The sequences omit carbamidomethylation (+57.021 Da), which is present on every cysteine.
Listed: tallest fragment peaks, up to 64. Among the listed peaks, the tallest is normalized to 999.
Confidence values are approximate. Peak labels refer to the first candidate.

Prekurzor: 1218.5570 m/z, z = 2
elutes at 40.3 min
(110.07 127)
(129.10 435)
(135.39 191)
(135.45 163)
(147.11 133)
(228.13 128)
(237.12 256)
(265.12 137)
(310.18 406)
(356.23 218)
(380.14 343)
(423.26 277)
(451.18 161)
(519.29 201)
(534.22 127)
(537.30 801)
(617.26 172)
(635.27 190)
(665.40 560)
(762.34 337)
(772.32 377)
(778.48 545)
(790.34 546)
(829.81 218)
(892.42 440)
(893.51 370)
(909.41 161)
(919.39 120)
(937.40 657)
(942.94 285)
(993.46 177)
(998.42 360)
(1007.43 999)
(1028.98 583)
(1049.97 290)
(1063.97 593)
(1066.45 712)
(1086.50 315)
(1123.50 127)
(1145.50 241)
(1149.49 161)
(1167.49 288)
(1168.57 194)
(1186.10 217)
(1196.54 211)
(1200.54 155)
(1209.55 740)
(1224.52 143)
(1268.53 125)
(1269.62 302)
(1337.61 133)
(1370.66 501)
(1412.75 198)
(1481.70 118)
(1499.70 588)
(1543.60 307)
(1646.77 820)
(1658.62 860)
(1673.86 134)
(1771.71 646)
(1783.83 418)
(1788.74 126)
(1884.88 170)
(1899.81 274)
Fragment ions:
1007.43: b(17)²⁺
1658.62: b(14)
1646.77: y(13)
537.30: y(4)
1209.55: precursor-H2O²⁺
1066.45: b(9)
937.40: b(8)
1771.71: b(15)
1063.97: b(18)²⁺
1499.70: y(12)
1028.98: y(17)²⁺
665.40: y(5)
790.34: b(7)
778.48: y(6)
1370.66: y(11)
892.42: y(14)²⁺
129.10: y(1)-H2O
1783.83: y(14)
310.18: y(2)
772.32: b(7)-H2O
893.51: y(7)
998.42: b(17)-H2O²⁺
380.14: b(3)
762.34: a(7)
1086.50: y(18)²⁺
1543.60: b(13)
1269.62: y(10)
1167.49: b(10)
942.94: y(15)²⁺
423.26: y(3)
1899.81: b(16)
237.12: a(2)
1145.50: b(19)²⁺
356.23: internal IKN
829.81: b(14)²⁺
519.29: y(4)-H2O
1168.57: y(9)
635.27: b(6)-H2O
993.46: y(16)²⁺
1884.88: y(15)
1149.49: b(10)-H2O
451.18: b(4)
909.41: a(8)
265.12: b(2)
147.11: y(1)
228.13: internal NI
534.22: b(5)-H2O
110.07: imm H
1268.53: b(11)
919.39: b(8)-H2O
1481.70: y(12)-H2O
Likeliest peptide: TYDATTHFETTCDDIKNIYK, 0.99
Modified residues: only the fixed ones
Chemical formula: C106H158N26O38S
Bonds covered: 17 of 19
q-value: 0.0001

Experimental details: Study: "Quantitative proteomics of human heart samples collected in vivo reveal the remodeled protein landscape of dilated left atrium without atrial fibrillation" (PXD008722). Sample: Homo sapiens. Deep label-free proteomics of cardiac biopsies taken during mitral valve surgery from patients with mitral valve regurgitation and dilated left atrium but no atrial fibrillation, comparing right atrium, left atrium and left ventricle. These runs cover only right atrial biopsies from three individuals, each pre-fractionated into 12 high-pH fractions. The sample: material: right atrium biopsy; clinical group: mitral valve regurgitation; fraction: 12. Cleaved with trypsin. For these measurements the instrument was Q Exactive and fragmentation was done by HCD.